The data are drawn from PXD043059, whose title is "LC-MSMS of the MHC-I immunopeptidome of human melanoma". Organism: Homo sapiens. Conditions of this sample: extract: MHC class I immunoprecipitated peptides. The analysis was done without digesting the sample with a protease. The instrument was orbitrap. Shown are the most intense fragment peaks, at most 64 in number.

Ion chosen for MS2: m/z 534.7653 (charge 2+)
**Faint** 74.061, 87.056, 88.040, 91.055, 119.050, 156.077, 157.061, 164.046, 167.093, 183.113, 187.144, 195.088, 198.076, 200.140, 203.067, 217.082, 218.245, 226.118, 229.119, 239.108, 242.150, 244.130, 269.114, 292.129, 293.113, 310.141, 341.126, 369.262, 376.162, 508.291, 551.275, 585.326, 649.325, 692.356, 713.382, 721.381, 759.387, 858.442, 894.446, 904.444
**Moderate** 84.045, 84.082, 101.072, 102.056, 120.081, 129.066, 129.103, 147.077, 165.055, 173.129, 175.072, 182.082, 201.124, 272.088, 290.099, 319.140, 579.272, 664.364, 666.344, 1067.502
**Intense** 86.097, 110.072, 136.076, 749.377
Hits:
#1 SSDIDKLQY - confident, 99%
Mods: none
Monoisotopic mass: 1067.5135 Da
Mass error: +2.4 ppm
Share of listed intensity explained: 41%
Cleavages seen: 5 of 8
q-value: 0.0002
Source protein: Protocadherin Fat 1 (FAT1, Q14517)
Protein positions: 2419-2427
Residues the ladder does not order: D5-L7
Ion assignments: 182.08: y1 +Y | 310.14: y2 +Q | 666.34: y5 +DKL | 894.45: y7 +DI | 175.07: b2 +SS | 290.10: b3 +D | 759.39: b7 | 292.13: y2-H2O | 293.11: y2-NH3 | 649.33: y5-NH3 | 157.06: b2-H2O | 272.09: b3-H2O | 147.08: a2 | 84.05: immonium Q-NH3 | 84.08: immonium K-NH3 | 86.10: immonium L/I | 88.04: immonium D | 101.07: immonium Q | 136.08: immonium Y
Likely also present: RSMGFIGHY (2+), giving 319.14: y2 | 376.16: y3 | 579.27: b5 | 692.36: b6 | 749.38: b7